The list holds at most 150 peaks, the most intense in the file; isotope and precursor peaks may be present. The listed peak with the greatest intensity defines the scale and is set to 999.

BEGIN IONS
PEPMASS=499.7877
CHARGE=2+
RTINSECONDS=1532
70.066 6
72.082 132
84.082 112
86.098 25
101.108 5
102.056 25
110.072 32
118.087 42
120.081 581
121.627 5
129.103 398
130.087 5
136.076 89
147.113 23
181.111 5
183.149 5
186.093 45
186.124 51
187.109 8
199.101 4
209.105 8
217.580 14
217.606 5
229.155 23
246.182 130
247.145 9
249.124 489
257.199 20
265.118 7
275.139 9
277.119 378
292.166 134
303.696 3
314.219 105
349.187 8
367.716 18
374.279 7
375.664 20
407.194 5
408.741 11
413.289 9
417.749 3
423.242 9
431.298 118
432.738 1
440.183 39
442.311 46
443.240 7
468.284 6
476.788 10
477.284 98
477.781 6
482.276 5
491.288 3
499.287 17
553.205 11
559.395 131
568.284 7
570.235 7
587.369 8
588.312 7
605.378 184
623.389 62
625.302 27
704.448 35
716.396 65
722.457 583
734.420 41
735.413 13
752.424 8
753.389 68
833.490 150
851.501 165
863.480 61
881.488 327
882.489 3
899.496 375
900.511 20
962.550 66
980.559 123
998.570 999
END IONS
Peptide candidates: {"FEYKGKKV": "99%"}
Mods: none
Calculated mass: 997.5597 Da
Intensity explained: 75%
Cleavages seen: 7 of 7
Protein: Dedicator of cytokinesis protein 7 (DOCK7, Q96N67)
Position in protein: 1370-1377
Protein's organism: Homo sapiens
Order not fixed by the main ion series: none
Interpreted peaks:
998.57  p
722.46  y6
120.08  imm(F)
249.12  a2
277.12  b2
881.49  b7
851.50  y7
833.49  y7-18
292.17  int(YK)
72.08  imm(V)
559.40  y5
246.18  y2
431.30  y4
84.08  imm(K-17)
314.22  int(KGK)
477.28  int(YKGK)
136.08  imm(Y)
753.39  b6
863.48  b7-18
186.12  int(KG)
442.31  int(KGKK)
118.09  y1
440.18  b3
625.30  b5
102.06  imm(E)
229.16  y2-17
257.20  int(KK)
413.29  y4-18
349.19  int(YKG)
374.28  y3
568.28  b4
101.11  imm(K)
882.49  b7 isotope
432.74  b7-17^2+

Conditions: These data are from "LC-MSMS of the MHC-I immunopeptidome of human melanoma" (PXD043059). Species: Homo sapiens. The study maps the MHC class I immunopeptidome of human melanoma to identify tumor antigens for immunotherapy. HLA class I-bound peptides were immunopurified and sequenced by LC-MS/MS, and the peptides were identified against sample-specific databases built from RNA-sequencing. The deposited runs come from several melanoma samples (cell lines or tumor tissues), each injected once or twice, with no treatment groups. Sample details: extract: MHC class I immunoprecipitated peptides. No protease step here; the peptides were measured undigested. Instrument used: orbitrap.